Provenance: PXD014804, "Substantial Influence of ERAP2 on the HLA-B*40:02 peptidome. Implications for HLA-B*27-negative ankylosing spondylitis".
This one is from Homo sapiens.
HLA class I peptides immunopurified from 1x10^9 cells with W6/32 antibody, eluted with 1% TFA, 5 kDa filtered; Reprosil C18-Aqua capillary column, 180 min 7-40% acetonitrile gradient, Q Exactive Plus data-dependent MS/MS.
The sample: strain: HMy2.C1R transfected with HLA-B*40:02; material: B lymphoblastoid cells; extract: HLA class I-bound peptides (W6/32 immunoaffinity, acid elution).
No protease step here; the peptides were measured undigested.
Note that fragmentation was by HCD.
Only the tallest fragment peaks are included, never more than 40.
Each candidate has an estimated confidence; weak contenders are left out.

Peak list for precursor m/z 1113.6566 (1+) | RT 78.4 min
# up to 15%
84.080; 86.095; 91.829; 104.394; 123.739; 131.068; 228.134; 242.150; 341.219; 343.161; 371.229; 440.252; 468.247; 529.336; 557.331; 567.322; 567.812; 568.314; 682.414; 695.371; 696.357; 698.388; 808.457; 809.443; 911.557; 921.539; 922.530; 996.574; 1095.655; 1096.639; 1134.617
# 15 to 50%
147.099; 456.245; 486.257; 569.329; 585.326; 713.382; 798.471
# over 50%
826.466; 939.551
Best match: KELDVQIIGV
Confidence: very high, 99%
Other candidates: none
Elemental formula: C50H88N12O16
Share of listed intensity explained: 82%
Cleavages seen: 7 of 9
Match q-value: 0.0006
Source protein: Antizyme inhibitor 1 (AZIN1, O14977)
Residues the ladder does not order: K1-L3
Peak annotations: 84.080 -> K-NH3 immonium | 86.095 -> L/I immonium | 228.134 -> int(VQ) | 242.150 -> int(QI) | 341.219 -> int(VQI) | 343.161 -> int(DVQ) | 371.229 -> b3 | 456.245 -> int(LDVQ) | 486.257 -> b4 | 529.336 -> y5 | 557.331 -> a5 | 567.322 -> b5-H2O | 585.326 -> b5 | 695.371 -> b6-H2O | 696.357 -> b6-NH3 | 713.382 -> b6 | 798.471 -> a7 | 808.457 -> b7-H2O | 809.443 -> b7-NH3 | 826.466 -> b7 | 911.557 -> a8 | 921.539 -> b8-H2O | 922.530 -> b8-NH3 | 939.551 -> b8 | 996.574 -> b9 | 1095.655 -> prec-H2O | 1096.639 -> prec-NH3